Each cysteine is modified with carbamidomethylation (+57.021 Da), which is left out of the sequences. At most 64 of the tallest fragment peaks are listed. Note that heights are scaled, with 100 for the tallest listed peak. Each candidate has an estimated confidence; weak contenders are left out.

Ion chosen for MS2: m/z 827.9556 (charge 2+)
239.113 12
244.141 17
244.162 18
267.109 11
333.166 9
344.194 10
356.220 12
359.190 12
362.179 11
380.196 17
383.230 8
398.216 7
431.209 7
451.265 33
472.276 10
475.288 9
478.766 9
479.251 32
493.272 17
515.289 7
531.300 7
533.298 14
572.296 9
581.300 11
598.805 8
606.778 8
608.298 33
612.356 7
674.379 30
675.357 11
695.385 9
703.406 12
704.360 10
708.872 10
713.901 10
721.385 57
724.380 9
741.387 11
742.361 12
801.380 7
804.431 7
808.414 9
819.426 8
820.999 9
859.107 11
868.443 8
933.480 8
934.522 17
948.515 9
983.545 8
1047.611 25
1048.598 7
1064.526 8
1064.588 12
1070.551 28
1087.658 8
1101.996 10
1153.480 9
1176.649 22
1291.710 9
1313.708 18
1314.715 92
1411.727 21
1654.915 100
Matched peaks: {"244.16": "y_2", "359.19": "y_3", "431.21": "int. TTLD", "472.28": "y_4", "475.29": "int. LFLT", "493.27": "int. IIHE", "608.30": "b_5", "674.38": "y_6", "704.36": "b_6-NH3", "713.90": "y_12 2+", "721.39": "b_6", "868.44": "b_7", "934.52": "y_8", "1047.61": "y_9", "1064.59": "b_9-H2O", "1176.65": "y_10", "1313.71": "y_11", "1411.73": "b_12"}
ID: N[Deamidated]IIHELFLTTLDPK (good)
Mass error: -0.7 ppm; Matched intensity: 33%; Bonds covered: 10 of 13; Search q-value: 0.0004; Protein's organism: Mus musculus; Precursor neutral mass: 1653.897 Da

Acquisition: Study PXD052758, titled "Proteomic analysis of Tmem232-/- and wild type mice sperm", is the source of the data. Taxon: Mus musculus. Conditions of this sample: material: sperm from caudal epididymis; time: 8 weeks old; multiplexed genotypes: Tmem232 knockout and wild type. Cleaved with trypsin. Acquired on timsTOF Pro. The peak lists were processed by MaxQuant, which moves fragments of known charge to their 1+ m/z.